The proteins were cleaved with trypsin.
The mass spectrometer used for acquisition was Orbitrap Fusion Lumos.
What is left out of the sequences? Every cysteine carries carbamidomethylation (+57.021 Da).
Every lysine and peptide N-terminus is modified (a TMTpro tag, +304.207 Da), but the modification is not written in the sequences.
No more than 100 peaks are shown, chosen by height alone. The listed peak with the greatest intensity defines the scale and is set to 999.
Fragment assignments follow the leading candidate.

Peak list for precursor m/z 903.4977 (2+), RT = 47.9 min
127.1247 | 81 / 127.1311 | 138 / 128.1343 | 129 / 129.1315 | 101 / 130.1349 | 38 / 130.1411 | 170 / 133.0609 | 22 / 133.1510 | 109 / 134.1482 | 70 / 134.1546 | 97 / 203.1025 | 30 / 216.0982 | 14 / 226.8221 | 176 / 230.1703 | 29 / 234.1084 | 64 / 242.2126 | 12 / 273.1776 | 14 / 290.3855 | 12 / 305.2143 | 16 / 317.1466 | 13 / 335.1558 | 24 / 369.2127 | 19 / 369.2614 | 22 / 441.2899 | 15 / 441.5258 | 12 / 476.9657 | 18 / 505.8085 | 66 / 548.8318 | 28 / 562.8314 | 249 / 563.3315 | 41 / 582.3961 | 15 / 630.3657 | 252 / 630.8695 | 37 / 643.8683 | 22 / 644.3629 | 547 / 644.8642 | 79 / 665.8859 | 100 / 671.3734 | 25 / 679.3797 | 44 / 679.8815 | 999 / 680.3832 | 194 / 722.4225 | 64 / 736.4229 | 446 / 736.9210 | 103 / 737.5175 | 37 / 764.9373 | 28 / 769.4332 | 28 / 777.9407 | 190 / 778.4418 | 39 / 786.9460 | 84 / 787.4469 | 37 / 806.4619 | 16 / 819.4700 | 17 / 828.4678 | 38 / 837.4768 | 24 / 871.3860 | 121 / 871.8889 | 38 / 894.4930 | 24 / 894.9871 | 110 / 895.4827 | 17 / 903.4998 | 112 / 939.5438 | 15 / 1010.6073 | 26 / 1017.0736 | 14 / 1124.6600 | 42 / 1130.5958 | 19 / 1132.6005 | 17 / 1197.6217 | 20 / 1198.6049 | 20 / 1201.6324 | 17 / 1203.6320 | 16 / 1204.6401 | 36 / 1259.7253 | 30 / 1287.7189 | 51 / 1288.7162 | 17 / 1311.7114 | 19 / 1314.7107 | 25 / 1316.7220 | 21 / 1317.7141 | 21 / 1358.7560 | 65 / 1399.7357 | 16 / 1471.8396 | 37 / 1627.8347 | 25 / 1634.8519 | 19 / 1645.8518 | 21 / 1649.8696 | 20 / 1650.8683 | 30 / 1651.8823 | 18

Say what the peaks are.
y2 +TN (234.11); y3 +T (335.16); b1 +K (737.52); b4 +GSE (1010.61); b5 +N (1124.66); b5++ (562.83); b6 +Y (1287.72); b6++ (644.36); b7 +A (1358.76); b7++ (679.88); b8 +L (1471.84); b8++ (736.42); b9++ +T (786.95); b10++ +T (837.48); y2-H2O (216.10); y3-H2O (317.15); b7-NH3++ (671.37); b9-H2O++ (777.94); b10-H2O++ (828.47); a6 (1259.73); precursor-H2O++ (894.49); precursor-NH3++ (894.99); precursor++ (903.50); int(TT) (203.10); intact tag (305.21); tag reporter (127.12); tag reporter (127.13); tag reporter (128.13); tag reporter (129.13); tag reporter (130.13); tag reporter (130.14); tag reporter (133.15); tag reporter (134.15); tag reporter (134.15); b5++ 13C (563.33); b6++ 13C (644.86); b7++ 13C (680.38); b8++ 13C (736.92); b9-H2O++ 13C (778.44); b9++ 13C (787.45); precursor-NH3++ 13C (895.48); b6 13C (1288.72)

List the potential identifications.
{"KGSENYALTTN": "very high, 99%"}

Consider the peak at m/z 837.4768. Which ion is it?
You are looking at b10++ at m/z 837.4768, which corresponds to the first 10 residues (KGSENYALTT), charge 2+.